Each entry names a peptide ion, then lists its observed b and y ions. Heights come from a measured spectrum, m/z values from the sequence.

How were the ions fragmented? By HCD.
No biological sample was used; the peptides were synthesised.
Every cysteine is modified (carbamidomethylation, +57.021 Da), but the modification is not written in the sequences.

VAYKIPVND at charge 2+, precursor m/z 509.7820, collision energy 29
[
134.045, 11.0 <y1>
171.113, 55.0 <b2>
248.088, 52.0 <y2>
334.176, 5.0 <b3>
336.708, 8.0 <b6^2>
347.156, 4.0 <y3>
444.209, 100.0 <y4>
462.271, 11.0 <b4>
557.293, 16.0 <y5>
575.355, 37.0 <b5>
672.408, 12.0 <b6>
685.388, 14.0 <y6>
771.476, 30.0 <b7>
848.451, 69.0 <y7>
885.519, 3.0 <b8>
919.488, 33.0 <y8>
]

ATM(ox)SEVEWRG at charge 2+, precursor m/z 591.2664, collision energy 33
[
173.092, 10.0 <b2>
232.140, 8.0 <y2>
320.127, 5.0 <b3>
407.159, 2.0 <b4>
418.220, 42.0 <y3>
505.224, 3.0 <y8^2>
547.262, 43.0 <y4>
555.748, 3.0 <y9^2>
646.331, 56.0 <y5>
775.373, 31.0 <y6>
862.405, 100.0 <y7>
1009.441, 17.0 <y8>
]

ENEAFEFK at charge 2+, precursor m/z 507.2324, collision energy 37
[
147.113, 39.0 <y1>
244.093, 12.0 <b2>
285.650, 1.0 <y4^2>
294.181, 100.0 <y2>
373.135, 2.0 <b3>
423.224, 21.0 <y3>
570.292, 49.0 <y4>
641.329, 31.0 <y5>
770.372, 13.0 <y6>
884.415, 3.0 <y7>
]

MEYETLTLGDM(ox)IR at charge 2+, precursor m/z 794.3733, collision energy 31
[
175.119, 16.0 <y1>
261.090, 85.0 <b2>
424.154, 30.0 <b3>
435.238, 11.0 <y3>
550.265, 8.0 <y4>
553.196, 11.0 <b4>
607.287, 81.0 <y5>
654.244, 6.0 <b5>
720.371, 49.0 <y6>
821.419, 100.0 <y7>
868.376, 4.0 <b7>
934.503, 49.0 <y8>
1035.550, 54.0 <y9>
1164.593, 28.0 <y10>
1327.656, 18.0 <y11>
]

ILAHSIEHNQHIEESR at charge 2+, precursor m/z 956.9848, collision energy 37
[
175.119, 28.0 <y1>
227.175, 26.0 <b2>
262.151, 80.0 <y2>
391.194, 40.0 <y3>
435.271, 38.0 <b4>
522.303, 44.0 <b5>
633.320, 31.0 <y5>
739.853, 20.0 <y12^2>
764.430, 21.0 <b7>
808.382, 22.0 <y13^2>
843.901, 21.0 <y14^2>
898.438, 28.0 <y7>
1012.481, 38.0 <y8>
1149.540, 100.0 <y9>
1278.582, 89.0 <y10>
1391.666, 54.0 <y11>
1478.698, 51.0 <y12>
]

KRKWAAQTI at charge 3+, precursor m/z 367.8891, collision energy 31
[
132.102, 99.0 <y1>
233.150, 26.0 <y2>
285.203, 18.0 <b2>
335.711, 32.0 <b5^2>
371.230, 100.0 <b6^2>
413.298, 8.0 <b3>
435.259, 57.0 <b7^2>
485.783, 26.0 <b8^2>
599.378, 14.0 <b4>
670.415, 36.0 <b5>
741.452, 22.0 <b6>
869.510, 7.0 <b7>
]

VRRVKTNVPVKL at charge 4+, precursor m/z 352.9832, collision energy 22
[
132.102, 3.6 <y1>
228.663, 26.5 <y4^2>
260.197, 25.3 <y2>
285.515, 2.4 <b7^3>
318.538, 18.1 <b8^3>
350.889, 7.2 <b9^3>
359.265, 8.4 <y3>
370.748, 2.4 <b6^2>
427.770, 68.7 <b7^2>
456.318, 100.0 <y4>
477.304, 25.3 <b8^2>
525.830, 2.4 <b9^2>
575.364, 18.1 <b10^2>
]

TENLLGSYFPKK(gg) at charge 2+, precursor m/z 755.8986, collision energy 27
[
231.098, 13.0 <b2>
261.156, 10.0 <y1>
345.140, 30.0 <b3>
389.251, 4.0 <y2>
458.225, 31.0 <b4>
486.303, 51.0 <y3>
527.290, 3.0 <y8^2>
571.309, 11.0 <b5>
628.330, 3.0 <b6>
633.372, 17.0 <y4>
640.854, 2.0 <y10^2>
715.362, 2.0 <b7>
796.435, 13.0 <y5>
878.425, 3.0 <b8>
883.467, 19.0 <y6>
940.489, 100.0 <y7>
1025.494, 4.0 <b9>
1053.573, 47.0 <y8>
1166.657, 8.0 <y9>
1280.700, 8.0 <y10>
]

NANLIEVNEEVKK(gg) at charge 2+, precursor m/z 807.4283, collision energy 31
[
186.087, 56.0 <b2>
261.156, 22.0 <y1>
300.130, 57.0 <b3>
389.251, 55.0 <y2>
413.214, 71.0 <b4>
488.319, 24.0 <y3>
526.298, 10.0 <b5>
617.362, 12.0 <y4>
655.341, 9.0 <b6>
746.404, 15.0 <y5>
750.407, 3.0 <y12^2>
754.409, 4.0 <b7>
860.447, 45.0 <y6>
959.516, 40.0 <y7>
1088.558, 100.0 <y8>
1126.537, 6.0 <b10>
1201.642, 56.0 <y9>
1314.726, 16.0 <y10>
1428.769, 5.0 <y11>
]

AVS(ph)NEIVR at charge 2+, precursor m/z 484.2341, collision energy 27
[
171.113, 38.0 <b2>
175.119, 31.0 <y1>
274.187, 27.0 <y2>
338.111, 8.0 <b3>
387.271, 32.0 <y3>
448.716, 7.0 <y7^2>
516.314, 23.0 <y4>
581.197, 5.0 <b5>
630.357, 31.0 <y5>
797.355, 100.0 <y6>
]